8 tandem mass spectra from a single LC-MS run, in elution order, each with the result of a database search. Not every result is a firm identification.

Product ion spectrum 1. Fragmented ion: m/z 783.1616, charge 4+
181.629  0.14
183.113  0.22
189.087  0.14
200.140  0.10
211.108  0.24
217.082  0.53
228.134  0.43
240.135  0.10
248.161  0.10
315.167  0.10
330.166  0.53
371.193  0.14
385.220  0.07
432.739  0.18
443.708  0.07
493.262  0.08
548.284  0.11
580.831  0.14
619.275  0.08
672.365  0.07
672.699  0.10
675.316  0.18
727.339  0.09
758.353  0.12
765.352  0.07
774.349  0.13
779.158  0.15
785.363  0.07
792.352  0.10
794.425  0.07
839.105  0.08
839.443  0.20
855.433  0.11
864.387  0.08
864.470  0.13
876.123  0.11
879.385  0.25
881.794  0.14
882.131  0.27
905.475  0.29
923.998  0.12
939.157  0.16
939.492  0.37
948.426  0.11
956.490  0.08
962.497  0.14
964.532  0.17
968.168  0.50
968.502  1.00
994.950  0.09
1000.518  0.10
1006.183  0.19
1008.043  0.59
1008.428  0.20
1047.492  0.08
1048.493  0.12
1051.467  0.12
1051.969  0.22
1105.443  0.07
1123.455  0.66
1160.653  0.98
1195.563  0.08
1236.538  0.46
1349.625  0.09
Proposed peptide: LNSTAQNNSGKPAASSANQKPVGLTSLATSSK [0.90]
Labelled peaks: y30^3 iso1 = 968.502, y12 = 1160.653, y21^2 = 1008.043, y30^3 = 968.168, b2 = 228.134, y29^3 iso1 = 939.492, y28^3 = 905.475, y27^3 iso1 = 882.131, b2-NH3 = 211.108, y26^3 iso1 = 839.443, y31^3 = 1006.183, y10 = 964.532, y29^3 = 939.157, y27^3 = 881.794, y12^2 = 580.831, y19^2 = 923.998, int PAA = 240.135, b3 = 315.167, y21^3 iso1 = 672.699, a2 = 200.140, y5 = 493.262, y26^3 = 839.105, b12-NH3 = 1195.563, y8 = 794.425, y21^3 = 672.365

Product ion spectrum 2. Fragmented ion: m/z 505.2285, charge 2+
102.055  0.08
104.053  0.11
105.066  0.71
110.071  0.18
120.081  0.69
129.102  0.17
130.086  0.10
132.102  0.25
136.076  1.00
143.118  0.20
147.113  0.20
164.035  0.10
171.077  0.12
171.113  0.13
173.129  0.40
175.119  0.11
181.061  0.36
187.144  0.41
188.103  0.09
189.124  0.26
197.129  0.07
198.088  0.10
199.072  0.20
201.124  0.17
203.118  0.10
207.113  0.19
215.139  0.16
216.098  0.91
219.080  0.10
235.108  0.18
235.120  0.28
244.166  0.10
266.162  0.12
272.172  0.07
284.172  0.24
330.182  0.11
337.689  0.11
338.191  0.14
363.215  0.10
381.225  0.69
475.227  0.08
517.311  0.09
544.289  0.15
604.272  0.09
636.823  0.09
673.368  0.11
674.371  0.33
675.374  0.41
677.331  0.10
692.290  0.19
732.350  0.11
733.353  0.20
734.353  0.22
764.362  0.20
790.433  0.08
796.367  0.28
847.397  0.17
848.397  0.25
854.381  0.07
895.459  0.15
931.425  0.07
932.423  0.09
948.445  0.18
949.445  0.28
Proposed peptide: TPTYNDEGL [0.90]
Labelled peaks: Imm-Y = 136.076, y2 = 189.124, y1 = 132.102, b6 = 692.290, a2 = 171.113, Imm-E = 102.055

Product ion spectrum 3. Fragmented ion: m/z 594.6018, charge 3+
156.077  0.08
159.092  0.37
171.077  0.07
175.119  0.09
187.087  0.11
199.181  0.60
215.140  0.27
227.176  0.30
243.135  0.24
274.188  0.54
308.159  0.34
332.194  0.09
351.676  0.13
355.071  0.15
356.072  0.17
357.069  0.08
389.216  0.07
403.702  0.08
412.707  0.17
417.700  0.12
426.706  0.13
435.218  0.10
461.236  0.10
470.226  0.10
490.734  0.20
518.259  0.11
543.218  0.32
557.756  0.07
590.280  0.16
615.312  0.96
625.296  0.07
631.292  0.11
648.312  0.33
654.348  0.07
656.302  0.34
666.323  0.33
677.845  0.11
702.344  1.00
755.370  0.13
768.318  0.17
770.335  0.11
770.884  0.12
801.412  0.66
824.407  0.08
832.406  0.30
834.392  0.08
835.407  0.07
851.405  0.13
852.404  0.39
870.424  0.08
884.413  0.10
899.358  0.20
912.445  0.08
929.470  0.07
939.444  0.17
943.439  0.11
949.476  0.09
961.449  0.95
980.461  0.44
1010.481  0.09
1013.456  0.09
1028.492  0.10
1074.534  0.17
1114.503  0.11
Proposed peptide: LEYDFTEDGEHVEAK [0.90]
Labelled peaks: a2 = 215.140, b2 = 243.135, y11^2 = 631.292, y13^2 = 770.335, y10 = 1114.503, y8 = 884.413, y9 = 1013.456, y10^2 = 557.756
Likely interfering peptide: EALHGSAWQVSPEDVR (3+), giving y1 = 175.119, y2 = 274.188, y3 = 389.216, y4 = 518.259, y5 = 615.312, b7 = 666.323, y6 = 702.344, y7 = 801.412, b8 = 852.404, y8 = 929.470, b9 = 980.461

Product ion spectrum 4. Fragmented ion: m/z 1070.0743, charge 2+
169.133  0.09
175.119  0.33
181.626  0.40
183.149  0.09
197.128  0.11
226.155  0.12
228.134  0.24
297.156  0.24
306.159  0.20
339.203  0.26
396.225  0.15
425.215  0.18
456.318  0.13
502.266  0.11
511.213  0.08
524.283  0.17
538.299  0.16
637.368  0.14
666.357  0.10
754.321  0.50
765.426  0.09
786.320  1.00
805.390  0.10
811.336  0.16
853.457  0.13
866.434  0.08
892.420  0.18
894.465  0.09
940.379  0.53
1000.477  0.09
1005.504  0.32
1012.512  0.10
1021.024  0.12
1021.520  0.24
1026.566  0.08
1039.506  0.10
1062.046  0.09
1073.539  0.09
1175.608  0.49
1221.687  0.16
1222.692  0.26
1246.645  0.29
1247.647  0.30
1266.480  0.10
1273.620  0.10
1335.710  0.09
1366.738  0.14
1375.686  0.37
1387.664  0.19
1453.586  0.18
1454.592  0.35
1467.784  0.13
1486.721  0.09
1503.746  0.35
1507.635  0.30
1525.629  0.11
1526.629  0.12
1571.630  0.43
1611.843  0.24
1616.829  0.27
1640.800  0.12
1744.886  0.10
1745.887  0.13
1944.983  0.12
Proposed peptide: VQTSLGSTGSPVFTFSSPIVK [0.60]
Labelled peaks: b2 = 228.134, y11 = 1221.687, y17-H2O^2 = 853.457, y4 = 456.318
Likely interfering peptide: VPAQQLQEAGILSMEELQR (2+), giving y1 = 175.119, b2 = 197.128, b4 = 396.225, b5 = 524.283, b6 = 637.368, b7 = 765.426, y6 = 805.390, y7 = 892.420, b8 = 894.465, y8 = 1005.504, y10 = 1175.608, y11 = 1246.645, y12 = 1375.686, y13 = 1503.746, y14 = 1616.829, y15 = 1744.886

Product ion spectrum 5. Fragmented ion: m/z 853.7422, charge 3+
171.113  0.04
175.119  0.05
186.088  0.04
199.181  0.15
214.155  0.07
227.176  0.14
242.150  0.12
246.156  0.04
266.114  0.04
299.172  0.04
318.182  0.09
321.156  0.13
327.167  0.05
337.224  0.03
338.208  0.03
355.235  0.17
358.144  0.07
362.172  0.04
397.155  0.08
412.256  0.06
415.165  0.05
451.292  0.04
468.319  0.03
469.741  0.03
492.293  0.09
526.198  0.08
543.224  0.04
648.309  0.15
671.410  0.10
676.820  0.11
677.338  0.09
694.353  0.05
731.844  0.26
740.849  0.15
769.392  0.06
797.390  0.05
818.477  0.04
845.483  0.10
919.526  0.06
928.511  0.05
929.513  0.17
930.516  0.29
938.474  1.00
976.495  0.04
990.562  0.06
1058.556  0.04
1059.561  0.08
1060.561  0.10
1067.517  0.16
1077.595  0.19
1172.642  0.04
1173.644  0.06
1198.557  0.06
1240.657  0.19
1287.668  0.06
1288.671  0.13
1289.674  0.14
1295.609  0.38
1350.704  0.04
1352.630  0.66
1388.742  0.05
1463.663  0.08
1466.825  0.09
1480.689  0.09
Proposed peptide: FTSQLLDQGASQC(+57.02)FDALSSDLQK [0.60]
Labelled peaks: y13-H2O^2 = 740.849, y6 = 677.338, y13-H2O = 1480.689, y9 = 976.495
Likely interfering peptide: ILQGPMEPFSDFVAR (2+), giving y1 = 175.119, b2 = 227.176, y2 = 246.156, b3 = 355.235, b4 = 412.256, y4 = 492.293, y6 = 694.353, b7 = 769.392, y8 = 938.474, y9 = 1067.517, y10 = 1198.557, y11 = 1295.609, y12 = 1352.630

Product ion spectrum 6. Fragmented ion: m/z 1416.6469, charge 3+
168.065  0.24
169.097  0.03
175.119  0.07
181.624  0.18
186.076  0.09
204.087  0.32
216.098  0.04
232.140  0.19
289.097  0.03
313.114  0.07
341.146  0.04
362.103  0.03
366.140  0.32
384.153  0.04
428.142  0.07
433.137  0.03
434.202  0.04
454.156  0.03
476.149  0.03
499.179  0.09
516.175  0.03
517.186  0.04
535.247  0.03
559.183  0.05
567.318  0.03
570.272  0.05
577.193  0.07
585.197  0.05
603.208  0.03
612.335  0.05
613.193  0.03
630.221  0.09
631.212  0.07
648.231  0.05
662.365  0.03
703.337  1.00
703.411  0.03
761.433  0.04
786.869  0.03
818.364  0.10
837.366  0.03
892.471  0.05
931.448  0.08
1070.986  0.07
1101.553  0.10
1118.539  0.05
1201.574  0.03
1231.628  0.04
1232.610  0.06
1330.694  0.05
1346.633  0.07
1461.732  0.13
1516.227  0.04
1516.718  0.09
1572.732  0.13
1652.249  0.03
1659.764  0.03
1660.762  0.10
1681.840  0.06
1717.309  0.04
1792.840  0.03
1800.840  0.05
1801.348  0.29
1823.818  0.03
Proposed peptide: MDDNTAPAIC(+57.02)QPSAGVHIVMPGYYSPENMGLLDPATSDGR [0.90]
Labelled peaks: y7 = 703.337, y2 = 232.140, y15 = 1572.732, y8 = 818.364, y11 = 1101.553, b6-H2O = 630.221, y29^2 iso1 = 1516.718, y9 = 931.448, b5 = 577.193, y1 = 175.119, y13 = 1346.633, int PAIC(+57.02)Q = 570.272, b6 = 648.231, y34^2 = 1800.840, b5-H2O = 559.183, y29^2 = 1516.227, int NT = 216.098, int PEN = 341.146, int GYY = 384.153, y4 = 434.202, int C(+57.02)Q = 289.097, y16 = 1659.764, y5 = 535.247, int AP = 169.097, b3 = 362.103, y15^2 = 786.869, b4 = 476.149

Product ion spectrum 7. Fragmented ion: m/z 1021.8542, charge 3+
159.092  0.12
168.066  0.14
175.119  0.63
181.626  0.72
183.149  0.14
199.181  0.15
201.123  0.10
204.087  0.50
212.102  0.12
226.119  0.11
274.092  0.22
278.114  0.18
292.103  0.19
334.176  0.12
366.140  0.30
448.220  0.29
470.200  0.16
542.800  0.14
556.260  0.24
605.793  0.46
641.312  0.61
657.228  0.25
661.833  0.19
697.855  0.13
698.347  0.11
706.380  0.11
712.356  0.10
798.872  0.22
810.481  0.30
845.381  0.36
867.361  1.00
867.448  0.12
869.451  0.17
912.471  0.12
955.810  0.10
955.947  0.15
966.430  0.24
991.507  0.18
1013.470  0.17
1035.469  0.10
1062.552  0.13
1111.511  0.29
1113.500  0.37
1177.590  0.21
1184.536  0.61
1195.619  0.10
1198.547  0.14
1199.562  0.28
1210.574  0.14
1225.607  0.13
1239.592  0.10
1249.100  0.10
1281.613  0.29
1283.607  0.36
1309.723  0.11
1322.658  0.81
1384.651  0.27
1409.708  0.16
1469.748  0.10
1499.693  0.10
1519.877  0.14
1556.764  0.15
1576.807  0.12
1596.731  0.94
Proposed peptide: IPQC(+57.02)PLESDAVALLSFPYASSGENTGIVK [0.90]
Labelled peaks: y13 = 1322.658, b10 = 1111.511, b12 = 1281.613, y13^2 = 661.833, y10 = 991.507, y15 = 1556.764, a2 = 183.149, b11 = 1210.574, y12 = 1225.607, y11 = 1062.552, b15-H2O = 1576.807

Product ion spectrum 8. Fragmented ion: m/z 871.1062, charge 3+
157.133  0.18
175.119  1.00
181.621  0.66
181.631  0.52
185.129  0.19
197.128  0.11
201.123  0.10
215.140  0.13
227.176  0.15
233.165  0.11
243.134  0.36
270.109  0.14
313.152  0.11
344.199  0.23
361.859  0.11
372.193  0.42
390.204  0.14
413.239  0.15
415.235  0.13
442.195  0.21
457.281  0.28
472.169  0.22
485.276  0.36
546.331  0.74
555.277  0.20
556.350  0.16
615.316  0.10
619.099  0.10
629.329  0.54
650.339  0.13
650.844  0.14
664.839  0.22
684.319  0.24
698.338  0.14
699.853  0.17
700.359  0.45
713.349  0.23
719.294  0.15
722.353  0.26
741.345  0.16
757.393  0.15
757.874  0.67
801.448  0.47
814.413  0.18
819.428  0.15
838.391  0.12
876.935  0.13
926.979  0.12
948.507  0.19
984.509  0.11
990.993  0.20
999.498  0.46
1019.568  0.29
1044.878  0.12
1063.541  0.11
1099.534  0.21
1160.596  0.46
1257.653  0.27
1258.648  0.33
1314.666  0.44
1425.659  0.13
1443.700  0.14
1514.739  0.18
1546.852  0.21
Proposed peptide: (-17.03)-QLFLEPSQELEGPPDFPETVVTR [0.99]
Labelled peaks: y1 = 175.119, y11^2 = 629.329, y7 = 801.448, y18^2 = 999.498, y10 = 1160.596, y12 = 1314.666, b3 = 372.193, b4 = 485.276, y11 iso1 = 1258.648, y4-NH3 = 457.281, y11 = 1257.653, y13^2 = 722.353, int PSQELE = 684.319, a3 = 344.199, y13-H2O^2 = 713.349, int EPSQ = 442.195, int PSQEL = 555.277, y18-NH3^2 = 990.993, y8 = 948.507, y13 = 1443.700, int FLE = 390.204, y9 = 1063.541, int PSQ = 313.152, a2 = 197.128

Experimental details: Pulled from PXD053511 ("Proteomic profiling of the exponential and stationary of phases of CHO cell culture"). The origin of the sample is Cricetulus griseus. Conditions of this sample: strain: CHO-K1GS (non-antibody producing); material: cell pellet; medium: CD FortiCHO with 4 mM L-glutamine; treatment: cycloheximide before harvest; dose: 100 µg/ml for 5 min; time: 96 h (exponential phase). Protease used: trypsin. Note that the data were acquired on Orbitrap Eclipse with HCD fragmentation.